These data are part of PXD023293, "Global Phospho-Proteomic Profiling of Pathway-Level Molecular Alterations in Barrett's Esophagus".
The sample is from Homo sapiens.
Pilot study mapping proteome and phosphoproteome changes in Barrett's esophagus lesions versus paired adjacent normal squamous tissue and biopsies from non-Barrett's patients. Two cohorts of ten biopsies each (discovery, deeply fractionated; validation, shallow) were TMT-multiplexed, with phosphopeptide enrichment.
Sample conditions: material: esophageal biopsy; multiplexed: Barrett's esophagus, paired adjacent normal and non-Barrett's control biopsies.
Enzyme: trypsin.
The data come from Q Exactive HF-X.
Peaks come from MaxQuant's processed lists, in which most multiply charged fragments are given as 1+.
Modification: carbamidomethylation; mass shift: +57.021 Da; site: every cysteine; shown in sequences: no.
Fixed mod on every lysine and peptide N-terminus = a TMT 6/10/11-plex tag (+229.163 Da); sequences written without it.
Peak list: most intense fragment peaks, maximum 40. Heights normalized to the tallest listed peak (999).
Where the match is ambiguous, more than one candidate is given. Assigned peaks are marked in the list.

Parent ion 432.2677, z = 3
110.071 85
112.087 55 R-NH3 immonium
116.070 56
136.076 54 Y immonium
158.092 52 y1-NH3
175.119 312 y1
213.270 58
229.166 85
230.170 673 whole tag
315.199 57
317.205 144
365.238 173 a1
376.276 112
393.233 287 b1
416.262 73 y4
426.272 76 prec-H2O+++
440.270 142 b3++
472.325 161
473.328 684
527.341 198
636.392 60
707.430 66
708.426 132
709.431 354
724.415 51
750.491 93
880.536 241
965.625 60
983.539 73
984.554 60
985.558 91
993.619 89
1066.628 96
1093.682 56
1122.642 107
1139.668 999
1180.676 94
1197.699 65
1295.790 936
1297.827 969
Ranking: {"YEKLAGR": "fairly confident, 85%"}
Modified residues: only the fixed ones; Calculated monoisotopic mass: 1293.7811 Da; Matched intensity: 23%; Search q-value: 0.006; Protein: Transcription factor MafA (MAFA, Q8NHW3); Protein's organism: Homo sapiens; Observed mass: 1293.781 Da; Residues whose order the peaks leave open: E2-K3, L4-G6